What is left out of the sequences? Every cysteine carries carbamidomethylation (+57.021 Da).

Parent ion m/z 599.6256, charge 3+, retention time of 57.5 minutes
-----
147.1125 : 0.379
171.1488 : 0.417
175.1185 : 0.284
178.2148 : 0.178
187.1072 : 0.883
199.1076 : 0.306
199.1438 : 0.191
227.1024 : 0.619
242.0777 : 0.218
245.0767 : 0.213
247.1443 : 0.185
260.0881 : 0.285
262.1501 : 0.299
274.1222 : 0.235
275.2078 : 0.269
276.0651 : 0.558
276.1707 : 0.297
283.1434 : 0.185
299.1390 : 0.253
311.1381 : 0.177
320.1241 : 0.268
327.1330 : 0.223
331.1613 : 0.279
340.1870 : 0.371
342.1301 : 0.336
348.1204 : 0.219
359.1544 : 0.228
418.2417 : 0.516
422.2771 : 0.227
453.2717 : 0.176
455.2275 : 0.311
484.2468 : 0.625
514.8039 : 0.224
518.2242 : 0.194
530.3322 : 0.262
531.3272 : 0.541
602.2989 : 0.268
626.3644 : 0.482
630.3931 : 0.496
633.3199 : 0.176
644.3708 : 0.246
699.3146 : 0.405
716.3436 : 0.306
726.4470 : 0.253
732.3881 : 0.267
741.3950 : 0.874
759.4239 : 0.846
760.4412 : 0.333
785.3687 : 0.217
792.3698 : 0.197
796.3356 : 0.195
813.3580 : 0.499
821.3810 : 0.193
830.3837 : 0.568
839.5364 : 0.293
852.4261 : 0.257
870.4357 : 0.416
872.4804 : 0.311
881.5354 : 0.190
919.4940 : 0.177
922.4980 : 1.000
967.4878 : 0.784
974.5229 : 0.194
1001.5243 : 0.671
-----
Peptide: KYYFNNPEDGFFKK
Assignment confidence: 99%
Formula: C87H117N19O23
Share of listed intensity explained: 32%
Backbone bonds with an ion: 10 of 13
Protein: ER membrane protein complex subunit 3 (EMC3, Q9P0I2)
Observed mass: 1795.855 Da
Order not shown by the fragments: K1-Y3, G10-F11
Annotated peaks:
m/z 147.1125: y1
m/z 275.2078: y2
m/z 320.1241: int DGF
m/z 342.1301: int PED
m/z 422.2771: y3
m/z 455.2275: b3
m/z 484.2468: y8²⁺
m/z 602.2989: b4
m/z 626.3644: y5
m/z 699.3146: b5-NH3
m/z 716.3436: b5
m/z 741.3950: y6
m/z 813.3580: b6-NH3
m/z 830.3837: b6
m/z 852.4261: y7-H2O
m/z 870.4357: y7
m/z 967.4878: y8

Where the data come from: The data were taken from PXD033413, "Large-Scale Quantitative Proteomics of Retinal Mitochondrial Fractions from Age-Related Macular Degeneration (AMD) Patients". The sample was sourced from Homo sapiens. Experimental condition: material: retinal pigment epithelium, organelle-enriched fraction; clinical group: no AMD (Minnesota Grading System stage 1). Proteins were cut into peptides with trypsin. Instrument = Orbitrap Fusion Lumos.